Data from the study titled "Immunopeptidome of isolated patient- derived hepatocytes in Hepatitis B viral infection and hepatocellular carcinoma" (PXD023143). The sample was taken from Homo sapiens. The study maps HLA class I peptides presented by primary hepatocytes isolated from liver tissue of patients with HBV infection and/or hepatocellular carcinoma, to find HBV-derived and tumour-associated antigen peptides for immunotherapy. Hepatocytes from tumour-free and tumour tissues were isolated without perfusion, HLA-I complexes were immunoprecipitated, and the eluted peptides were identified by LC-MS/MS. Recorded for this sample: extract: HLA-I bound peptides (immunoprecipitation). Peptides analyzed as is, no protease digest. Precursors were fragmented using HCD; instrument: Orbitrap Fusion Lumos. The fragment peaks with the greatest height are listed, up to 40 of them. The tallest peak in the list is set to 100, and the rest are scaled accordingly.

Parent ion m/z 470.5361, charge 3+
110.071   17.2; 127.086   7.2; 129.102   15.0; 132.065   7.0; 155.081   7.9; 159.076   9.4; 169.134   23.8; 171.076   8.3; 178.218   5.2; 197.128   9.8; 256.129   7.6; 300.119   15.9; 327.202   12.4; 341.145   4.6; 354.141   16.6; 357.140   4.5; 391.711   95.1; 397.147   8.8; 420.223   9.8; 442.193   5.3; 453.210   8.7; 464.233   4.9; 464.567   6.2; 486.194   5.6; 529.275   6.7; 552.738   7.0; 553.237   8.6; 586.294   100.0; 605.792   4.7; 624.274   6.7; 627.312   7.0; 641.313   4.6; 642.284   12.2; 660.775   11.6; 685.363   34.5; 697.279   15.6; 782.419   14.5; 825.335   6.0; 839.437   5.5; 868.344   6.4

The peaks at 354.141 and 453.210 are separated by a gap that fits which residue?
The spacing of 99.069 matches valine (V), whose residue mass is 99.068.

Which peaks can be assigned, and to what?
110.071 [imm H]; 354.141 [b3]; 453.210 [b4]; 486.194 [y5]; 624.274 [y7-H2O]; 642.284 [y7]; 660.775 [b13^2+]; 697.279 [b6]; 825.335 [b8]

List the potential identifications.
SEHVEDAGVHSGDA (99%)

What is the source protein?
Carbamoyl-phosphate synthase [ammonia], mitochondrial (CPS1, P31327), residues 1193 to 1206.

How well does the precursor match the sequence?
Theoretical m/z 470.5358; mass error +0.7 ppm.

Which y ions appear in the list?
y5 and y7.

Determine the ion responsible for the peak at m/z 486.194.
You are looking at y5 at m/z 486.194, which corresponds to the last 5 residues (HSGDA), charge 1+.